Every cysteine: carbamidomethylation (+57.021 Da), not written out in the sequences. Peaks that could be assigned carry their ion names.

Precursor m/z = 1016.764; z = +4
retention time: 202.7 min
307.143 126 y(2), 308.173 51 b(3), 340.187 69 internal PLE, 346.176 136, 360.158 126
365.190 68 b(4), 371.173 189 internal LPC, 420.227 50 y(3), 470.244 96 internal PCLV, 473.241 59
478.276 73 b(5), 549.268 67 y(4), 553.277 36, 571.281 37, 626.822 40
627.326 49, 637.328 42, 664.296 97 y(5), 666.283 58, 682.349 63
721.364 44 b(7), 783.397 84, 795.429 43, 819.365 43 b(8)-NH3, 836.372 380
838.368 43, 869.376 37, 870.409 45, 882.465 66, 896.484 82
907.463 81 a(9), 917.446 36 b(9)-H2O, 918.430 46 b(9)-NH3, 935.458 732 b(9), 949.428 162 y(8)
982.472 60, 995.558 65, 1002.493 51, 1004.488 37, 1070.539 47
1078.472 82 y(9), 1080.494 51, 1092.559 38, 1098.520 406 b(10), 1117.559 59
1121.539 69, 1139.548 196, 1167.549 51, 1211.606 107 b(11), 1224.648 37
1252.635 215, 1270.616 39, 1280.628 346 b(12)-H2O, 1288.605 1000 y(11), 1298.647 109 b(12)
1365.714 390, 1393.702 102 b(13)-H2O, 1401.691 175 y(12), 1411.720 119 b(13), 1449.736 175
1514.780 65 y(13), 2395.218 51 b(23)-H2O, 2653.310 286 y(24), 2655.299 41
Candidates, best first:
- GIHGINEDVYLSLPCLVTSSGISHLIPLELGDDELCK (confidence 0.99)
PTMs: only the fixed ones | Calculated mass: 4063.0282 Da | Matched intensity: 62% | Bonds covered: 18 of 36 | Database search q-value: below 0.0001 | From protein: L-lactate dehydrogenase (G4VQZ5) | Position in protein: 279-315 | Species: Schistosoma mansoni

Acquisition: The sample was sourced from Schistosoma mansoni. Sample conditions: material: male head; time: adult, 45 days after mouse infection; sex: male. Protein digestion was performed with trypsin.